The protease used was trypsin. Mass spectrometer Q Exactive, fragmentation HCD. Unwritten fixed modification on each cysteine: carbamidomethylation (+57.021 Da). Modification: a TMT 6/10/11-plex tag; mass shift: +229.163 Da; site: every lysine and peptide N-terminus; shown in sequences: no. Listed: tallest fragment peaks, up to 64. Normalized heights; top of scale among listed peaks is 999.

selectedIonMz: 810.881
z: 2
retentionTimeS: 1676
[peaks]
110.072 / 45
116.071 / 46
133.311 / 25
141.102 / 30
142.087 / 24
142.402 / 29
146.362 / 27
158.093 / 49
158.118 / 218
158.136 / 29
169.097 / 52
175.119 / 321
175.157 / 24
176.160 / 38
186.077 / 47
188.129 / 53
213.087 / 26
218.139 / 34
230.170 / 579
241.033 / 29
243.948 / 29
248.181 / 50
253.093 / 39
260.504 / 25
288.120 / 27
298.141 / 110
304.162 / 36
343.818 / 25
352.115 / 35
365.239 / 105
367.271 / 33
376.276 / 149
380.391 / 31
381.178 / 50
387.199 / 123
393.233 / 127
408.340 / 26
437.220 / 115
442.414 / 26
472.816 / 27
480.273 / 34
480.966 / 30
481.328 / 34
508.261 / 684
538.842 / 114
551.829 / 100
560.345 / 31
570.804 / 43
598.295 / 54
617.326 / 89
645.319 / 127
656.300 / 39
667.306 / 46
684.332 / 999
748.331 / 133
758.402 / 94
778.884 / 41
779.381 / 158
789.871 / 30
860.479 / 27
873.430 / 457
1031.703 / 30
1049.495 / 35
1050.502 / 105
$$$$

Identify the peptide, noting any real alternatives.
{"YDHLDPAEM[+15.9949]ER": 0.99}

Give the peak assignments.
y_6-CH4SO at 684.332, b_2 at 508.261, cleaved tag at 230.170, b_5 at 873.430, y_1 at 175.119, y_6 at 748.331, b_1 at 393.233, b_3 at 645.319, y_3-CH4SO at 387.199, b_5++ at 437.220, internal PAE at 298.141, a_1 at 365.239, b_4 at 758.402, a_3 at 617.326, y_1-NH3 at 158.093, immonium H at 110.072, parent-CH4SO++ at 778.884, y_2 at 304.162, y_9-CH4SO at 1049.495

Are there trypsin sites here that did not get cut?
It has none.

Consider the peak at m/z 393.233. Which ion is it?
That peak, m/z 393.233, is b_1: the first residue (Y), charge 1+.